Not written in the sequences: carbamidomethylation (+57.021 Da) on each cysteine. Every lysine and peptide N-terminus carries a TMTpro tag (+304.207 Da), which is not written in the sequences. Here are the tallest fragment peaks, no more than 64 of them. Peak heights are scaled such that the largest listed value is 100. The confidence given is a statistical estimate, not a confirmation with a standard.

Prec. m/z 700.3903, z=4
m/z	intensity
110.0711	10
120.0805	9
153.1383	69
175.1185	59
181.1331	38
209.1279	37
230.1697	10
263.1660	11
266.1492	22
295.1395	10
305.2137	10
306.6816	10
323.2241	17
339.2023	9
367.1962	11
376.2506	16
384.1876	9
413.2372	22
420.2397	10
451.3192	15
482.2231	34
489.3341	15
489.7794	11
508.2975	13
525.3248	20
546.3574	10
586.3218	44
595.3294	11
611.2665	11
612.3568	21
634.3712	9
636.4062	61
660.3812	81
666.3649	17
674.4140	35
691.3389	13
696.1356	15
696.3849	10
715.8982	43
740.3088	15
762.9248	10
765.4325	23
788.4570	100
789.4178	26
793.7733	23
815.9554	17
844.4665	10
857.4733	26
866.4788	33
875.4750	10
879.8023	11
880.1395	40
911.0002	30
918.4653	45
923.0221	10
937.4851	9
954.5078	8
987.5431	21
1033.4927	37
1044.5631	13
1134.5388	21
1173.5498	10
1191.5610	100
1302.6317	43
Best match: DTLTSRPAQGVVTTLENVSPPRR
ID confidence: firm
Share of listed intensity explained: 33%; Backbone bonds with an ion: 15 of 22; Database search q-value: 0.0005; Protein: Fibronectin (FN1, P02751); Protein positions: 1888-1910; Organism: Homo sapiens; Residues whose order the peaks leave open: T2-L3, T4-R6, P7-Q9, P20-R22
Fragment assignments: 175.12 y1, 715.90 b11++, 866.48 b14++, 911.00 y17++, 857.47 b14-H2O++, 793.77 y22+++, 765.43 b12++, 413.24 y7++, 987.54 b16++, 612.36 y5, 525.32 y4, 815.96 b13++, 666.36 b10++, 696.14 prec-NH3++++, 1044.56 b17++, 508.30 y4-NH3, 595.33 y5-NH3, 263.17 y4++, 489.78 b6++, 762.92 y14++, 420.24 b1, 305.21 intact tag, 875.48 b22+++, 696.38 prec-NH3++++ isotope, 306.68 y5++, 923.02 b15++, 634.37 b3, 937.49 y8-NH3, 954.51 y8

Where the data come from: Sample from Homo sapiens. Digestion protease: trypsin. The instrument in this experiment was Orbitrap Exploris 480; ions were fragmented by HCD.